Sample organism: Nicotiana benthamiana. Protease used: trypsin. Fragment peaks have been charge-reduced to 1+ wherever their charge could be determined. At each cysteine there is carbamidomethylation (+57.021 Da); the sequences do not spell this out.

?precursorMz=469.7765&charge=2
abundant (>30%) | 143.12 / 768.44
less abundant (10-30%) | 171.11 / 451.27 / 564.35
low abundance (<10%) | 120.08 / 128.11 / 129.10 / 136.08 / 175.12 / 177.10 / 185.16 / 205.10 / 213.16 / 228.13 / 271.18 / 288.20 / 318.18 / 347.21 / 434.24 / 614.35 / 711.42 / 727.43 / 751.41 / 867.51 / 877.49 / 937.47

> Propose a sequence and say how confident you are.
- AVGFLYLR: 99%

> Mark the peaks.
120.08: F immonium, 136.08: Y immonium, 143.12: a2+, 171.11: b2+, 175.12: y1+, 177.10: internal GF-CO, 205.10: internal GF, 228.13: b3+, 271.18: y2-NH3+, 288.20: y2+, 318.18: internal GFL, 434.24: y3-NH3+, 451.27: y3+, 564.35: y4+, 711.42: y5+, 751.41: y6-NH3+, 768.44: y6+, 867.51: y7+

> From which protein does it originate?
Pre-mRNA-splicing factor 38 (LOC104224996, A0A1U7W4T8, Nicotiana sylvestris), residues 97 to 104; number of other genes with the same peptide: 2.

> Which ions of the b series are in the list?
b2 and b3.

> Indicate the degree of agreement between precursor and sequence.
The error is -0.1 ppm relative to the theoretical m/z of 469.7765.